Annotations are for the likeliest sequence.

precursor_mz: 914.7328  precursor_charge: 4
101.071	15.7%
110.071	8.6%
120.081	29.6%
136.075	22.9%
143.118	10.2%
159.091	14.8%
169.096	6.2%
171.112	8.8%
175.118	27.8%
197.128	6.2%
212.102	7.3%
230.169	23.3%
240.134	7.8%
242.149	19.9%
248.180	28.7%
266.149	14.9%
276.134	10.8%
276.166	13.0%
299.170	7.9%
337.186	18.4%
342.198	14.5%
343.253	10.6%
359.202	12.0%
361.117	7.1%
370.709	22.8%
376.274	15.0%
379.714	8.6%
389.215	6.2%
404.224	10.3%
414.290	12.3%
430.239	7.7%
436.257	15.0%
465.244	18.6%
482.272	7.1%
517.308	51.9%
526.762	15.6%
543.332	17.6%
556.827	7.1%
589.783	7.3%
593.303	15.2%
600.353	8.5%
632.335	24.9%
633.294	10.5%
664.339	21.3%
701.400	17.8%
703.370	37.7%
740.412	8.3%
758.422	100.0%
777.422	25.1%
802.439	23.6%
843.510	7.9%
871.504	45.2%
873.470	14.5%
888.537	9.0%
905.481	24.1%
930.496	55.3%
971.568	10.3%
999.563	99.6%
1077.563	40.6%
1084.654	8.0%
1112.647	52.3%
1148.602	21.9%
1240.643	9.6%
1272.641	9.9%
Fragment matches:
ion	m/z
y1	175.118
y2	276.166
y3	404.224
y4	517.308
y5	632.335
y6	703.370
y7	802.439
y8	873.470
y9	930.496
y10	1077.563
y11	1148.602
y25^2	1272.641
b1	343.253
b2	414.290
b3	543.332
b4	600.353
b5	701.400
b6	758.422
b7	871.504
b8	999.563
b9	1112.647
y25-CH4SO^2	1240.643
b6-H2O	740.412
a7	843.510
a8	971.568
a9	1084.654
internal GL-CO	143.118
internal PA	169.096
internal GL	171.112
internal PAA	240.134
internal LQ	242.149
internal PPA	266.149
internal AFG	276.134
internal GLQ	299.170
internal PPAA	337.186
internal LAFG	389.215
internal QIPP	436.257
internal PPAAQ	465.244
internal PPAAQQ	593.303
Imm-Q	101.071
Imm-F	120.081
whole tag	230.169
Rank 1: [TMT6plex]-LAEGTGLQIPPAAQQALQM[Oxidation]SGSLAFGAVADLQTR
Match probability: 0.99
Lower-ranked matches: -
Modifications: a TMT 6/10/11-plex tag on the N-terminus and oxidation on M19 | Elemental formula: C156[13C]4H264N43[15N]O51S | Precursor error: -6.1 ppm | Intensity explained: 76% | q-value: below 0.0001 | Precursor neutral mass: 3654.902 Da | Stretches of unproven order: P10-L23

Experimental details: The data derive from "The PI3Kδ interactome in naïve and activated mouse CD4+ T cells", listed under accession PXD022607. The sample originates from Mus musculus. The sample: material: CD4+ T cell blasts; extract: streptavidin affinity purification; mixed: p110δ-AviTag vs control pull-down, unstimulated vs TCR-stimulated. Protease: trypsin. Instrument: Q Exactive Plus (fragmentation by HCD).